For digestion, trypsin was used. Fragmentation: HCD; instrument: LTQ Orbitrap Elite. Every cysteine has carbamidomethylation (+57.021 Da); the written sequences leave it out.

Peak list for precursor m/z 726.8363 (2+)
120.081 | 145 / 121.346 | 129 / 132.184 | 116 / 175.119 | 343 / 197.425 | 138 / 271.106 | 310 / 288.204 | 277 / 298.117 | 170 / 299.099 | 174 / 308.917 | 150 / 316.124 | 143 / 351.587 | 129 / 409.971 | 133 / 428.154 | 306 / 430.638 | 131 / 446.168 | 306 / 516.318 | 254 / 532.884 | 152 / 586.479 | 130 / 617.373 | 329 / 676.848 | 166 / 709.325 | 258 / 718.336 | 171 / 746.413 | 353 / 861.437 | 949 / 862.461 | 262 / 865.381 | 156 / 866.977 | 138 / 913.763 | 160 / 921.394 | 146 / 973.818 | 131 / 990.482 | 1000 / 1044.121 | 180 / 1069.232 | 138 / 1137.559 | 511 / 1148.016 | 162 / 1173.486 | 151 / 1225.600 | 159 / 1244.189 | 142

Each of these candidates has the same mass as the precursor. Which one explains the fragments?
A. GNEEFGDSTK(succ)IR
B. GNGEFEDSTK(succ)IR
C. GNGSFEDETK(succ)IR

Which one? C, GNGSFEDETK(succ)IR.

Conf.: 0.99
Interpreted peaks: 120.081 imm F | 175.119 y1+ | 288.204 y2+ | 298.117 b4-H2O+ | 299.099 b4-NH3+ | 316.124 b4+ | 446.168 b5-NH3+ | 516.318 y3+ | 617.373 y4+ | 718.336 precursor-NH3++ | 746.413 y5+ | 861.437 y6+ | 990.482 y7+ | 1137.559 y8+